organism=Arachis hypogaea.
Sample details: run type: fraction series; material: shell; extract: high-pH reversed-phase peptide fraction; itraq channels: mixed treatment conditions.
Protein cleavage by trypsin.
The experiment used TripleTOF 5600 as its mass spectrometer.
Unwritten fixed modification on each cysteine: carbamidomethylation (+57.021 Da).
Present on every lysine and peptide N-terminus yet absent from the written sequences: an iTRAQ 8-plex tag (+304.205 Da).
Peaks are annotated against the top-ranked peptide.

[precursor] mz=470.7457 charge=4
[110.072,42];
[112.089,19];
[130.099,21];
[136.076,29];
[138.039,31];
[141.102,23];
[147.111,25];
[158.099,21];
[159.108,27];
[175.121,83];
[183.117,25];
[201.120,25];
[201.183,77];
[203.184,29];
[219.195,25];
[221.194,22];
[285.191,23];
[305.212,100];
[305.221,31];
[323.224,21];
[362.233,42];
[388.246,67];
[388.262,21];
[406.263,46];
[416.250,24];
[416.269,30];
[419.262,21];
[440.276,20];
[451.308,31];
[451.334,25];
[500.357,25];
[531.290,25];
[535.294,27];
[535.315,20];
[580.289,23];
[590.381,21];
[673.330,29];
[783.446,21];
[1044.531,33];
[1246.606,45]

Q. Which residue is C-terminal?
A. Arginine (R)

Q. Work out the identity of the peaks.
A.
y1	175.121
y3	416.269
y4	531.290
y8	1044.531
y9++	580.289
y10	1246.606
y11++	673.330
b1	406.263
b2	535.294
y6-NH3	783.446
cleaved tag	305.212

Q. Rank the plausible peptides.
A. TEVSDDELRDQLR (very high, 99%)

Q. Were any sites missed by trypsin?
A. Yes: after R9 (1 in all).

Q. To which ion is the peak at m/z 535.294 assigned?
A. m/z 535.294 is labelled b2, which refers to the first 2 residues (TE), charge 1+.